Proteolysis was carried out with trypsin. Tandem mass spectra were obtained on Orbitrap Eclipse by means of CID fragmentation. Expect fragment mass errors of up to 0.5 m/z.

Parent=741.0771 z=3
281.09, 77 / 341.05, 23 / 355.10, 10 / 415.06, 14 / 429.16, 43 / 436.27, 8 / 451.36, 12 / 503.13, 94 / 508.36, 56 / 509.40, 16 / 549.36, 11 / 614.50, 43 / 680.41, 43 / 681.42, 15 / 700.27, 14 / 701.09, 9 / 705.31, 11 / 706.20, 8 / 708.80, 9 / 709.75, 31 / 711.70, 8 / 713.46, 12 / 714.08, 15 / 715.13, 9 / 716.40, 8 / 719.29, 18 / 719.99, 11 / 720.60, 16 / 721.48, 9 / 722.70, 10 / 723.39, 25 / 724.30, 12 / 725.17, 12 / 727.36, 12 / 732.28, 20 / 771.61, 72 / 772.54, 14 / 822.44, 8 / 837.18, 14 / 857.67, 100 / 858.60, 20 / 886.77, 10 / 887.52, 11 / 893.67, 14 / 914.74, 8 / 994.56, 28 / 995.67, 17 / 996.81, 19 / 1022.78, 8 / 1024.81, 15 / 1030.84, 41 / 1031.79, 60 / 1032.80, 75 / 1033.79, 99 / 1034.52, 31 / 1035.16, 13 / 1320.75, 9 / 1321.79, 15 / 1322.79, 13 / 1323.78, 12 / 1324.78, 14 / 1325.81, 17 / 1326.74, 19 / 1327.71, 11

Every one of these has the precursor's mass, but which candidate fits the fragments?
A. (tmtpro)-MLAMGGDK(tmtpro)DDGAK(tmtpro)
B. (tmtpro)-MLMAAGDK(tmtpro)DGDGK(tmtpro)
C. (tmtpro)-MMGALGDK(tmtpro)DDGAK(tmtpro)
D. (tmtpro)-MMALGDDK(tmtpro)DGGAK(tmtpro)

Answer: B, (tmtpro)-MLMAAGDK(tmtpro)DGDGK(tmtpro). Series b and y, matched ions: 5 for A, 15 for B, 3 for C and 3 for D.

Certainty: near certain, 99%
Fragment ions:
ion	m/z
b1	436.27
y1	451.36
y2	508.36
y2 iso1	509.40
b2	549.36
y6++	614.50
y4 or b3	680.41
y8++	700.27
b8++	714.08
y10++ or b9++	771.61
b5	822.44
y11++	837.18
b11++	857.67
y12++	893.67
b7	994.56
b7 iso1	995.67